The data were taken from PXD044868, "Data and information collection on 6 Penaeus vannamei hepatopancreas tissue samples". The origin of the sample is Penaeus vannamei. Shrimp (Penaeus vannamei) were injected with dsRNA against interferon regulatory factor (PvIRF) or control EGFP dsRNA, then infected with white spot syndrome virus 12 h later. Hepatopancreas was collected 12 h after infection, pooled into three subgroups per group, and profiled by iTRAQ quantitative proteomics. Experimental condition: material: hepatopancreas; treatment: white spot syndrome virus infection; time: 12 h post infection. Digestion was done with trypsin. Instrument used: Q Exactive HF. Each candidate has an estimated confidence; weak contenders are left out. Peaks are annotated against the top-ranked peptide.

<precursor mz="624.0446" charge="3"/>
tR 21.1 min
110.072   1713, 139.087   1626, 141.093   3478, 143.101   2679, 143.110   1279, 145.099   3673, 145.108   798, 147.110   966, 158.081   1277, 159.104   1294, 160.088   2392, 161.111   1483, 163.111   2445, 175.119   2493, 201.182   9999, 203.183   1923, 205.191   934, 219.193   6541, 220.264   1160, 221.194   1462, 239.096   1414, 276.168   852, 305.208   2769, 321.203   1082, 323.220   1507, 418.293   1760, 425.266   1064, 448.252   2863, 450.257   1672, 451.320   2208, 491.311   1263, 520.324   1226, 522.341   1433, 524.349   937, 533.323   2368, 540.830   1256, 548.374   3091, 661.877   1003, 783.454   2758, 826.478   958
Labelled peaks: 451.320 = y1 | 548.374 = y2 | 418.293 = b1 | 533.323 = b2 | 540.830 = b4 2+ | 661.877 = b6 2+
Hits: {"(itraq8)-IDK(itraq8)DQNPK(itraq8)": "80%", "other": "20%"}
Measured neutral mass: 1869.112 Da